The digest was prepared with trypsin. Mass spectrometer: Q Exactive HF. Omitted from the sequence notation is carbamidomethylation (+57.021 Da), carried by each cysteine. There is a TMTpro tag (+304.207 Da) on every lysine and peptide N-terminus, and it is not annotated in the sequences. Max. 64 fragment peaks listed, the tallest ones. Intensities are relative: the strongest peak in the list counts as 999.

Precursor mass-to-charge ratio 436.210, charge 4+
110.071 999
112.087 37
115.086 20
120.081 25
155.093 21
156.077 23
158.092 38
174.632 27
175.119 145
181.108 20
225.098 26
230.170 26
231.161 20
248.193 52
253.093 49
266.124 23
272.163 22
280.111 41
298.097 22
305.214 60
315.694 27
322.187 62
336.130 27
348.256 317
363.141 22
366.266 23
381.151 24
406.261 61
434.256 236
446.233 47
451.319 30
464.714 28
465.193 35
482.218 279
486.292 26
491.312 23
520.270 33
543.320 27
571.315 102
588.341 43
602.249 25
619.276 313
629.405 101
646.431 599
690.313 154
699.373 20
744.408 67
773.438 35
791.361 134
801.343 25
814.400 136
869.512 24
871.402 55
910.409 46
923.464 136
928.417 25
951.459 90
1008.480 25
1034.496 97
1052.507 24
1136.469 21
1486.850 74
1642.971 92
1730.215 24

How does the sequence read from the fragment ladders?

With a charge of 4+, the precursor at m/z 436.210 amounts to 1740.811 Da as a neutral molecule.

The y series goes from the C-terminus, and its starting value is water plus a proton (19.018):
y1 175.119: +156.101 = R
y2 322.187: +147.068 = F
y3 482.218: +160.031 = C(+57.02)
y4 619.276: +137.058 = H
y5 690.313: +71.037 = A
y6 791.361: +101.048 = T
y7 928.417: +137.056 = H
Last y -> MH+ (whole peptide): 813.40 = a gap of unknown composition

From a start of one proton (1.007), the b ions read from the N-terminal end:
b1 434.256: +433.249 = E with the terminal +304.21
b2 571.315: +137.059 = H
b3 699.373: +128.058 = Q
b4 814.400: +115.027 = D
b5 951.459: +137.059 = H
b6 1052.507: +101.048 = T

The matched peptide is EHQDHTAHCFR, calculated mass 1740.808 Da.

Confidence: 99%
What each peak is: 175.119: y1, 322.187: y2, 482.218: y3, 619.276: y4, 690.313: y5, 791.361: y6, 928.417: y7, 464.714: y7^2, 434.256: b1, 571.315: b2, 699.373: b3, 814.400: b4, 951.459: b5, 1052.507: b6, 158.092: y1-NH3, 465.193: y3-NH3, 602.249: y4-NH3, 910.409: y7-H2O, 1034.496: b6-H2O, 406.261: a1, 543.320: a2, 923.464: a5, 225.098: DH-CO internal, 253.093: DH internal, 266.124: HQ internal, 298.097: HC internal, 381.151: HQD internal, 110.071: imm H, 112.087: imm R-NH3, 120.081: imm F, 305.214: cleaved tag